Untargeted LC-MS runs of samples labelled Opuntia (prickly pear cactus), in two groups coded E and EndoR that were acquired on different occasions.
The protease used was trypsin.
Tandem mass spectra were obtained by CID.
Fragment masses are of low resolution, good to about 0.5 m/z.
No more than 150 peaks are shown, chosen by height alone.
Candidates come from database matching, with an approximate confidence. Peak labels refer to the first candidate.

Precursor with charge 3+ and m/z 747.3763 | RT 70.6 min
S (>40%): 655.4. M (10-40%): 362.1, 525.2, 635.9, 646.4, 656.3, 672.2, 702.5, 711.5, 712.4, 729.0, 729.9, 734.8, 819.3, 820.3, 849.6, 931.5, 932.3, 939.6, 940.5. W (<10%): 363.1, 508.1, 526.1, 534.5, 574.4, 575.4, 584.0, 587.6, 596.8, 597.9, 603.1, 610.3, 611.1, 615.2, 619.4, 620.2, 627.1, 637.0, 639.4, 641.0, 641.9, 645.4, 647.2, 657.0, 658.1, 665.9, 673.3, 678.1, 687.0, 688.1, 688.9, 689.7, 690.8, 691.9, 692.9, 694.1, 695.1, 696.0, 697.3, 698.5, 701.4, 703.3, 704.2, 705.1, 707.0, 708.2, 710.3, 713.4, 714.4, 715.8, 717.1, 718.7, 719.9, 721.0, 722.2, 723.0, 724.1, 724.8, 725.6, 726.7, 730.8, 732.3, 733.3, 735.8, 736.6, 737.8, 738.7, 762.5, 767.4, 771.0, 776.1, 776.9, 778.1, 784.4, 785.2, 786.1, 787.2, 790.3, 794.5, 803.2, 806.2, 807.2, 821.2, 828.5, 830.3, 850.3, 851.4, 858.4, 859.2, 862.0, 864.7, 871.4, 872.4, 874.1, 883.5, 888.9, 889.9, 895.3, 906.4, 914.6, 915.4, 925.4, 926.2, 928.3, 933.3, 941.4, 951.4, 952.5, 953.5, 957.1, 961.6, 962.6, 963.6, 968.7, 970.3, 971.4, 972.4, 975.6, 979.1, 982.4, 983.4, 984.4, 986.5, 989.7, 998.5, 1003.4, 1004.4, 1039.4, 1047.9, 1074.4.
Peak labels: 362.1 y3, 363.1 y3 iso1, 525.2 y4, 526.1 y4 iso1, 619.4 b12++, 635.9 y11++, 672.2 y5, 673.3 y5 iso1, 711.5 b14++, 785.2 b15++, 819.3 y6, 1003.4 y8, 1074.4 y9
Peptide: FAEHNNLGSPVAALFFYSQK [very strong, 99%]
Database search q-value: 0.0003 | Measured neutral mass: 2239.107 Da | Residues the ladder does not order: F1-S9, P10-V11, A13-L14, S18-K20